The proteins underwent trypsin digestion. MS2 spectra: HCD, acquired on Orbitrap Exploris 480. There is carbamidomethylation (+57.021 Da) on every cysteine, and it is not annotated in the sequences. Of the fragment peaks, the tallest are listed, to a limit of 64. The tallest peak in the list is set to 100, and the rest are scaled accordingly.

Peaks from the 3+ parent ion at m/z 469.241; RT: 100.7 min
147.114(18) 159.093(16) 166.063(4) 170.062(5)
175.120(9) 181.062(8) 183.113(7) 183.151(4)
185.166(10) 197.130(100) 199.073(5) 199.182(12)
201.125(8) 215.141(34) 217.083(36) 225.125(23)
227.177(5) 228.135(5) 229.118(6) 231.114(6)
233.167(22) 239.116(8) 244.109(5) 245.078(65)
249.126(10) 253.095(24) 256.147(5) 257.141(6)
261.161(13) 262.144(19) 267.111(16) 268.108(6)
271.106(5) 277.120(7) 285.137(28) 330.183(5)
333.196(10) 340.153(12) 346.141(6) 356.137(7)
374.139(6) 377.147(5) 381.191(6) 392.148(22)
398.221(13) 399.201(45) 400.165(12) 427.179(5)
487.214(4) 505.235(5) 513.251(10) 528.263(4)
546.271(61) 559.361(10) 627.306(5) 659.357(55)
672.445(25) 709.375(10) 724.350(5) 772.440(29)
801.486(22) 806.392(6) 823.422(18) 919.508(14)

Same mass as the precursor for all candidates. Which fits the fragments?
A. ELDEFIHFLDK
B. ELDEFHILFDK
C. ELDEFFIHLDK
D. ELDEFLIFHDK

D; ELDEFLIFHDK. b and y ions matched: 6 for A, 4 for B, 4 for C and 8 for D.

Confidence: 99%
Ions assigned:
y1 147.114
y2 262.144
y3 399.201
y4 546.271
y5 659.357
y5^2 330.183
y6 772.440
y7 919.508
y3-18 381.191
y4-18 528.263
b2-18 225.125
b3-18 340.153
a2 215.141
int(DEF-18) 374.139
int(DEF) 392.148
int(IFH) 398.221
int(FHD) 400.165
int(LDEF) 505.235
int(IFHD) 513.251